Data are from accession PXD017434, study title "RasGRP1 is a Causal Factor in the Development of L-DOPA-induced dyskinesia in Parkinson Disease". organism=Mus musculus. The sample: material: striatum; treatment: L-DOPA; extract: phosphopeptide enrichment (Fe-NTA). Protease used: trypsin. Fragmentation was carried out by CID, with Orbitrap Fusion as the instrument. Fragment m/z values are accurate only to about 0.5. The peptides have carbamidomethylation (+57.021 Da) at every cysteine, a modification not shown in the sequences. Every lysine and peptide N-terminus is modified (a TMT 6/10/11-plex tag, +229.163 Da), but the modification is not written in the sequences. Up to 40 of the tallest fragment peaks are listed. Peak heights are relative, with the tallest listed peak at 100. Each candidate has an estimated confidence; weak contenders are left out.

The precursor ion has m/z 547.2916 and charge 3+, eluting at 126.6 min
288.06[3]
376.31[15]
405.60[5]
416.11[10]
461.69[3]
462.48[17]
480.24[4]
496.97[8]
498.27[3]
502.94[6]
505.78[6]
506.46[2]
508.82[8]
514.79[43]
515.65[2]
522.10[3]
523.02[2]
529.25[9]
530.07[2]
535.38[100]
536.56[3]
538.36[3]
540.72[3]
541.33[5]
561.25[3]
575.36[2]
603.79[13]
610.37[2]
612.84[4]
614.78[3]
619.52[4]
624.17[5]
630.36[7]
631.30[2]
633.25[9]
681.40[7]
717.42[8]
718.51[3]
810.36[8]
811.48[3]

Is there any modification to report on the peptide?
Yes, the peptide carries phosphorylation on S2.

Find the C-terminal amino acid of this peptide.
R = arginine.

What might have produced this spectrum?
GS(ph)VQELSTIQIR
Estimated confidence: 0.99
Other contenders: none close

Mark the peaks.
y9-H2O++ or b3-H2O 535.38, parent-H3PO4+++ 514.79, b6++ 462.48, b9-H2O++ 603.79, y3 or y7++ 416.11, y4 529.25, y6 717.42, b5 810.36, y5 630.36, b4 681.40, y8++ 480.24, y2 288.06, b5 isotope 811.48, y6 isotope 718.51, y5 isotope 631.30, y4 isotope 530.07